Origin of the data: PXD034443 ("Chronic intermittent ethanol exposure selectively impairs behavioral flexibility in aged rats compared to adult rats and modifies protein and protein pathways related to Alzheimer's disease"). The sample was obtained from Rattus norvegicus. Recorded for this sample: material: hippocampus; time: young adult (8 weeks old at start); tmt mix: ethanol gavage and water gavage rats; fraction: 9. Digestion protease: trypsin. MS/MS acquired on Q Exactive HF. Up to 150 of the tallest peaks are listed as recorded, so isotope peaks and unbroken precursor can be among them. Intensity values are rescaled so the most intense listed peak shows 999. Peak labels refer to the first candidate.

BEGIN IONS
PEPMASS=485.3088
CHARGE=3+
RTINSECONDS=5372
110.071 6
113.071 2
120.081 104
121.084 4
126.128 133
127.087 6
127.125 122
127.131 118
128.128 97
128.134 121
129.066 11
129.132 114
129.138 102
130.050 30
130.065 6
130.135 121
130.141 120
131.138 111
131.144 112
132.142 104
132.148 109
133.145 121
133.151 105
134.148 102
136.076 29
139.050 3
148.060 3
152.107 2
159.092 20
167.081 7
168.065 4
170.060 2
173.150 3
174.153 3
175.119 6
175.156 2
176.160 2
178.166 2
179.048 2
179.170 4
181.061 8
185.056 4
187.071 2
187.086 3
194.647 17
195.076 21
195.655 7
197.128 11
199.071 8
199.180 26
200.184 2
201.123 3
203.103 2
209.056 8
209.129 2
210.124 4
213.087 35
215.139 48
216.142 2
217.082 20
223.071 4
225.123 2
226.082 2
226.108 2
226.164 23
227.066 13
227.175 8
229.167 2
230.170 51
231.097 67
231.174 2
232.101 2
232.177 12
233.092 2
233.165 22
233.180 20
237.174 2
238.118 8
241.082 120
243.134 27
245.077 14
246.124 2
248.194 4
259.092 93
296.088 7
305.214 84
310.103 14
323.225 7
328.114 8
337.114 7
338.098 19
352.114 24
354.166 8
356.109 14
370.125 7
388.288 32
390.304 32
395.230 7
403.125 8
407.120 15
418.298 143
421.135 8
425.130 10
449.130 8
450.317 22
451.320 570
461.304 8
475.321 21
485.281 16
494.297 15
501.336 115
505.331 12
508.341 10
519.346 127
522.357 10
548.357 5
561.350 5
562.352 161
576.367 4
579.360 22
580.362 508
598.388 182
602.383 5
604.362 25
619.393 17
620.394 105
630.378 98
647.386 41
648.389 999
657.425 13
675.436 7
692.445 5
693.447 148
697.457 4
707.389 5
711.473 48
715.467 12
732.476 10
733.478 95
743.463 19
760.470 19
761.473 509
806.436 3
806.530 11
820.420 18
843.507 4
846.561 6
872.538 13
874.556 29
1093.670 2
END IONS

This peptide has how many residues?
Peptide length = 7 residues.

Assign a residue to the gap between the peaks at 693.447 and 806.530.
Measured gap 113.083 versus residue mass 113.084: a match to leucine or isoleucine (L/I).

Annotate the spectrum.
451.320  y1
226.164  y1++
580.362  y2
693.447  y3
806.530  y4
418.298  b1
519.346  b2
648.389  b3
761.473  b4
874.556  b5
562.352  y2-H2O
675.436  y3-H2O
501.336  b2-H2O
630.378  b3-H2O
743.463  b4-H2O
390.304  a1
620.394  a3
733.478  a4
846.561  a5
199.180  LL-CO internal
203.103  TE-CO internal
213.087  TE-H2O internal
215.139  EL-CO internal
225.123  EL-H2O internal
227.175  LL internal
231.097  TE internal
243.134  EL internal
305.214  tag ion
126.128  reporter
127.125  reporter
127.131  reporter
128.128  reporter
128.134  reporter
129.132  reporter
129.138  reporter
130.135  reporter
130.141  reporter
131.138  reporter
131.144  reporter
132.142  reporter
132.148  reporter
133.145  reporter
133.151  reporter
134.148  reporter
200.184  LL-CO internal isotope
216.142  EL-CO internal isotope
232.101  TE internal isotope

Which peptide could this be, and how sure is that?
1. (+304.21)-LTELLEK(+304.21): confident

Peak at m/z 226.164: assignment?
m/z 226.164 = y1++; the last residue (K), charge 2+.

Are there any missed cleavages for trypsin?
No missed cleavages.

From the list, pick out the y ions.
y1, y2, y3 and y4.

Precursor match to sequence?
By calculation the m/z is 485.3089, which means an error of -0.2 ppm.